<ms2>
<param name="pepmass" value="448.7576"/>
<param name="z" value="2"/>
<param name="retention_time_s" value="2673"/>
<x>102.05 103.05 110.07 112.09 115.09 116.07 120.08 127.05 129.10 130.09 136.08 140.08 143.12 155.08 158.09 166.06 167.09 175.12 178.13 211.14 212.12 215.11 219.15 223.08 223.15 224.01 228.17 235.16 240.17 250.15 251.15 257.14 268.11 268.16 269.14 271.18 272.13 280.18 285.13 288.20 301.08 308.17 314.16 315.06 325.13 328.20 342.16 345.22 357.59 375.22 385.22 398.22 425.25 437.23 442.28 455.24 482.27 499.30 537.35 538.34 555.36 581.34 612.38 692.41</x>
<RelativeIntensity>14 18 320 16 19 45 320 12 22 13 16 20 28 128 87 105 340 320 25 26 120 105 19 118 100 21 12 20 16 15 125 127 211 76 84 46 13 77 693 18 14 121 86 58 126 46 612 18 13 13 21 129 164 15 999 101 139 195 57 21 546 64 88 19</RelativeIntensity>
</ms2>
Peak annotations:
* 175.12 = y1 +R
* 288.20 = y2 +I
* 345.22 = y3 +G
* 442.28 = y4 +P
* 555.36 = y5 +L
* 375.22 = y6^2 +H[Carbamidomethyl]
* 342.16 = b2 +FH[Carbamidomethyl]
* 455.24 = b3 +L
* 158.09 = y1-NH3
* 271.18 = y2-NH3
* 328.20 = y3-NH3
* 425.25 = y4-NH3
* 437.23 = b3-H2O
* 314.16 = a2
* 155.08 = PG internal
* 211.14 = LP internal
* 268.16 = LPG internal
* 280.18 = H[Carbamidomethyl]L-CO internal
* 308.17 = H[Carbamidomethyl]L internal
* 110.07 = immonium H
* 112.09 = immonium R-NH3
* 120.08 = immonium F
Top hit: FH[Carbamidomethyl]LPGIR
ID confidence: 55%
Close rivals: [Carbamidomethyl]-FHLPGIR [15%]
Neutral mass: 895.501 Da

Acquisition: The enzyme used for digestion was trypsin. The spectra come from Q Exactive, and fragmentation was by HCD.